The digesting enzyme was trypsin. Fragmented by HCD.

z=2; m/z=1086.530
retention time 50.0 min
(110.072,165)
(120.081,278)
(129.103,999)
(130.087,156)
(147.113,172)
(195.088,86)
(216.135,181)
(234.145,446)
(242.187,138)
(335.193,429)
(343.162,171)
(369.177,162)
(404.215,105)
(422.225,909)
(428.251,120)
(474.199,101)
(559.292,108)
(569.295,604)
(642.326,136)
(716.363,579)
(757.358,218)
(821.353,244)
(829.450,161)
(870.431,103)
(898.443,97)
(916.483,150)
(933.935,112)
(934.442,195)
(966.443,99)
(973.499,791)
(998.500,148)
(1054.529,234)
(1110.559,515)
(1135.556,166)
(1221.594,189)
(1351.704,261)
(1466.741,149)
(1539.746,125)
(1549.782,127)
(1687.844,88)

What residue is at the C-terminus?
Lysine, K.

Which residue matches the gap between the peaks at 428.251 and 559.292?
Subtraction gives 131.041, which matches the residue mass of methionine (M) (131.040).

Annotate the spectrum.
imm. H 110.072
imm. F 120.081
y1-H2O 129.103
y1-NH3 130.087
y1 147.113
int(HG) 195.088
y2-H2O 216.135
y2 234.145
b2 242.187
y3 335.193
y4-H2O 404.215
y4 422.225
b4 428.251
b5 559.292
y5 569.295
b6-CH4SO 642.326
y6 716.363
b7-CH4SO 757.358
b7 821.353
y7 829.450
y8 916.483
b8 934.442
y9 973.499
b9-CH4SO 998.500
parent-CH4SO 2+ 1054.529
y10 1110.559
b10-CH4SO 1135.556
y11-NH3 1221.594
y12 1351.704
y13 1466.741

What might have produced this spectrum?
LKGEMM(ox)DLQHGSLFFSTSK, 95%

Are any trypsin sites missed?
The peptide has 1, after K2.

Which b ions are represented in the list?
b2, b4, b5, b7 and b8.